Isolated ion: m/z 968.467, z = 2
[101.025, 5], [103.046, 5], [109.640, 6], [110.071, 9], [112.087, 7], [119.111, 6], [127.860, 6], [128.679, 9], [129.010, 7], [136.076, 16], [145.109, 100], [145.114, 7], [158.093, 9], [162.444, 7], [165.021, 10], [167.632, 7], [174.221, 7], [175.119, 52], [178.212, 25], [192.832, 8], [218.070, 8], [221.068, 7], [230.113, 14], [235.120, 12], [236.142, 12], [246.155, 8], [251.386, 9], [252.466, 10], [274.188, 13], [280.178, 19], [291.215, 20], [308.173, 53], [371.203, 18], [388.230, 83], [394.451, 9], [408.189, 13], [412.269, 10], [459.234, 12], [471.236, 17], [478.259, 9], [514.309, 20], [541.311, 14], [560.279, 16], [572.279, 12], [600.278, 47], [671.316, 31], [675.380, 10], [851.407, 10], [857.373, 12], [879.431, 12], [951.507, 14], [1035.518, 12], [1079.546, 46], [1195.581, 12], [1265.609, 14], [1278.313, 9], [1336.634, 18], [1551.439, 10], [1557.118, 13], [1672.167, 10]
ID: [+144.1021]-YYEAADTVTQFDNVR
Estimated confidence: almost certain
PTMs: an iTRAQ 4-plex tag on the N-terminus; Molecular formula: C83[13C]3H126N21[15N]O29; Calculated mass: 1934.9132 Da; Explained intensity: 57%; Bonds covered: 9 of 14; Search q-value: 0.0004; From protein: SWI/SNF complex subunit SMARCC2 (Smarcc2, Q6PDG5); Species: Mus musculus; Order not shown by the fragments: A5-D6, T7-V8, T9-D12
Peak identities: {"175.12": "y1", "274.19": "y2", "388.23": "y3", "879.43": "y7", "1079.55": "y9", "1265.61": "y11", "308.17": "b1", "471.24": "b2", "600.28": "b3", "671.32": "b4", "857.37": "b6", "158.09": "y1-NH3", "371.20": "y3-NH3", "280.18": "a1", "572.28": "a3", "230.11": "internal TQ", "112.09": "imm. R-NH3", "136.08": "imm. Y", "145.11": "cleaved tag"}

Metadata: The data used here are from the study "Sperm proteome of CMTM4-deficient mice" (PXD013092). The biological material was derived from Mus musculus. Recorded for this sample: material: sperm; itraq mix: Cmtm4 knockout and wild type. Digestion protease: trypsin. Acquisition instrument: Q Exactive.